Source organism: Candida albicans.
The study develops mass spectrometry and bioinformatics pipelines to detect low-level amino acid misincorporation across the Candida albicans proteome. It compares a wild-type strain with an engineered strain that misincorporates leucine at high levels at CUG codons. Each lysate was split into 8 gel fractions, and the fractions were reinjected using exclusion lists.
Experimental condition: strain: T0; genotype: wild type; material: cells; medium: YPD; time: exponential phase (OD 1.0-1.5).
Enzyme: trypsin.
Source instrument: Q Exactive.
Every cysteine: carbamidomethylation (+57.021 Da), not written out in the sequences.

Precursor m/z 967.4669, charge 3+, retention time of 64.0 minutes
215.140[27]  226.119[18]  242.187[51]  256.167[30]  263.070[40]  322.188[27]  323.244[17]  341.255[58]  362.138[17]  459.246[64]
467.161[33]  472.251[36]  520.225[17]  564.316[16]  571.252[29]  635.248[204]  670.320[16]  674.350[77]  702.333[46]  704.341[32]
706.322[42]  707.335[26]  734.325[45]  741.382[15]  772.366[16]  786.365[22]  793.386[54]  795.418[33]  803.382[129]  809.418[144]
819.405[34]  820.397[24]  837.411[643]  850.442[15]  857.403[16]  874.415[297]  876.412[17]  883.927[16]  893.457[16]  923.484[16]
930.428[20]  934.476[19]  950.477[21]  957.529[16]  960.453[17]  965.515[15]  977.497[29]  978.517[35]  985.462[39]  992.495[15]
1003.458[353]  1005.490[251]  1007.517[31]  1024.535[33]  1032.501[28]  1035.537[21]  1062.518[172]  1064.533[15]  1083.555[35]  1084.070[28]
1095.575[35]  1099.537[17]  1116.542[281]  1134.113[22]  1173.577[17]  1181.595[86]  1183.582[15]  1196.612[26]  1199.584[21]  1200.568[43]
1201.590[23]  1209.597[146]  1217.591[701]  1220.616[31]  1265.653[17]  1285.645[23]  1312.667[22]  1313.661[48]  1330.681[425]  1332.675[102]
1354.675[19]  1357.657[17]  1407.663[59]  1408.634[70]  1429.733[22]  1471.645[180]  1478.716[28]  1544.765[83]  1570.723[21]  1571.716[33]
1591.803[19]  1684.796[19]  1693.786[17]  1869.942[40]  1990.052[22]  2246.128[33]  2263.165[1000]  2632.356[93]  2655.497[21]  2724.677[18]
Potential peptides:
1. VRTDTTYPAGFM(ox)DVITLEATNEHFR 99%
Intensity explained: 65% | Precursor neutral mass: 2899.379 Da | Order not shown by the fragments: V1-D4, N21-E22, F24-R25
Peak annotations: {"322.188": "y2", "459.246": "y3", "702.333": "y5", "803.382": "y6", "874.415": "y7", "1003.458": "y8", "1116.542": "y9", "1217.591": "y10", "1330.681": "y11", "1429.733": "y12", "1544.765": "y13", "1032.501": "y18++", "472.251": "b4", "674.350": "b6", "837.411": "b7", "934.476": "b8", "1005.490": "b9", "1062.518": "b10", "1209.597": "b11", "1471.645": "b13", "1570.723": "b14", "857.403": "y7-NH3", "985.462": "y8-H2O", "1199.584": "y10-H2O", "1200.568": "y10-NH3", "1312.667": "y11-H2O", "1313.661": "y11-NH3", "819.405": "b7-H2O", "1407.663": "b13-CH4SO", "883.927": "b16-H2O++", "809.418": "a7", "1181.595": "a11", "215.140": "int. IT", "226.119": "int. PAG", "263.070": "int. M(ox)D", "362.138": "int. M(ox)DV", "467.161": "int. GFM(ox)D", "520.225": "int. PAGFM(ox)", "635.248": "int. PAGFM(ox)D", "1571.716": "b14 isotope"}